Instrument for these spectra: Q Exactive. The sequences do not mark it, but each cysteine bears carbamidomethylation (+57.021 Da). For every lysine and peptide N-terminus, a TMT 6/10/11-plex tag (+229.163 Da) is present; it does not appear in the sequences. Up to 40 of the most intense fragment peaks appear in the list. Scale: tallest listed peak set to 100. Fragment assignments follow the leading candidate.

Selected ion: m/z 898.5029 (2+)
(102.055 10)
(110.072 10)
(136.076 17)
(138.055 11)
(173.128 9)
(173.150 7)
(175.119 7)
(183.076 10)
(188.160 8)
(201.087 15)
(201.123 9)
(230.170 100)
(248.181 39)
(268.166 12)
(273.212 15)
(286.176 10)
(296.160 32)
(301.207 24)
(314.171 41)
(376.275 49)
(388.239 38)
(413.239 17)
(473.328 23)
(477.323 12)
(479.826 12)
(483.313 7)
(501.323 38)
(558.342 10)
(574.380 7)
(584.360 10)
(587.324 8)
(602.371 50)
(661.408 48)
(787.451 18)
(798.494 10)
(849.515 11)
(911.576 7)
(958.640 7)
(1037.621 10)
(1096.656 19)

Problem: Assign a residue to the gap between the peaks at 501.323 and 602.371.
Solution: The gap amounts to 101.048; the matching residue is threonine (T) at residue mass 101.048.

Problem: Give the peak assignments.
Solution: SI-28 internal (173.128) | SI internal (201.123) | cleaved tag (230.170) | a1 (273.212) | b1 (301.207) | y1 (376.275) | b2 (388.239) | a3 (473.328) | y2 (477.323) | b3-18 (483.313) | b3 (501.323) | a4 (574.380) | b4-18 (584.360) | b4 (602.371) | y4 (661.408) | y6-98 (787.451) | b6 (798.494) | parent-98(2+) (849.515) | b7 (911.576) | b9-98 (1037.621) | y9-98 (1096.656)

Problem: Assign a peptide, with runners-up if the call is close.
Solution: ASITPVLGS[Phospho]PSTK (prob. 99%)

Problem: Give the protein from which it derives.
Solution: Protein FAM13B (FAM13B, Q9NYF5), residues 752 to 764.